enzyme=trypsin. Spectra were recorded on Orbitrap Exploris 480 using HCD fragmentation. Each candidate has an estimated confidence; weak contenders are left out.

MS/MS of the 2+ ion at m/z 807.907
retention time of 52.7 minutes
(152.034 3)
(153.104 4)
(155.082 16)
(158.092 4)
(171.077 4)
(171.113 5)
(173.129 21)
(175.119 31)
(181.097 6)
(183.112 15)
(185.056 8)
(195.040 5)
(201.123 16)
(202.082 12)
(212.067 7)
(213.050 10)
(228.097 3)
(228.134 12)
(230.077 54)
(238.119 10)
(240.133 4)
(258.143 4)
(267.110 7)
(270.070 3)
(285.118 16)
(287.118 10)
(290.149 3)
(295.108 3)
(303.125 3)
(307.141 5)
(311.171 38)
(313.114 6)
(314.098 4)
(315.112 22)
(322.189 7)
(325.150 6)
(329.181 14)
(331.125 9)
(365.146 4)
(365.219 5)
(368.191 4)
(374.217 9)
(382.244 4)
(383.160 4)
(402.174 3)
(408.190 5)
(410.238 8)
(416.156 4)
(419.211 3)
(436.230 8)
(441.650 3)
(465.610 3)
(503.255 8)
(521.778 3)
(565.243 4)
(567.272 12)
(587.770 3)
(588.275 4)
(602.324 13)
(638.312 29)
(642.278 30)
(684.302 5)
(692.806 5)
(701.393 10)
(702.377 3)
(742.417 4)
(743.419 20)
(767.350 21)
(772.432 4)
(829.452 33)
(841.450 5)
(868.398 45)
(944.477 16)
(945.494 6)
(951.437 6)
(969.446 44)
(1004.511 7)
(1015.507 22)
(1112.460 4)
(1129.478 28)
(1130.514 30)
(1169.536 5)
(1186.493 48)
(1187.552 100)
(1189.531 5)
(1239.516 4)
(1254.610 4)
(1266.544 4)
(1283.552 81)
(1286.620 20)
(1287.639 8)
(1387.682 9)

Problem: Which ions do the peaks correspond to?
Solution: 175.119: y(1) +R; 374.217: y(3) +AQ; 503.255: y(4) +E; 602.324: y(5) +V; 701.393: y(6) +V; 772.432: y(7) +A; 829.452: y(8) +G; 944.477: y(9) +D; 1015.507: y(10) +A; 1187.552: y(12) +GD; 1286.620: y(13) +V; 1387.682: y(14) +T; 228.134: b(3) +GAV; 329.181: b(4) +T; 158.092: y(1)-NH3; 311.171: b(4)-H2O; 410.238: b(5)-H2O; 240.133: int(TVG-H2O); 258.143: int(TVG)

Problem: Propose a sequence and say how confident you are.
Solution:
* GAVTVGDADGAVVEAQR [0.99]
Further peaks fit a co-eluting peptide: DNTPGC[Carbamidomethyl]TTEAMNFR [z=2] - 230.077: b(2); 322.189: y(2); 331.125: b(3); 436.230: y(3); 567.272: y(4); 767.350: y(6); 868.398: y(7); 969.446: y(8); 1129.478: y(9); 1186.493: y(10); 1283.552: y(11)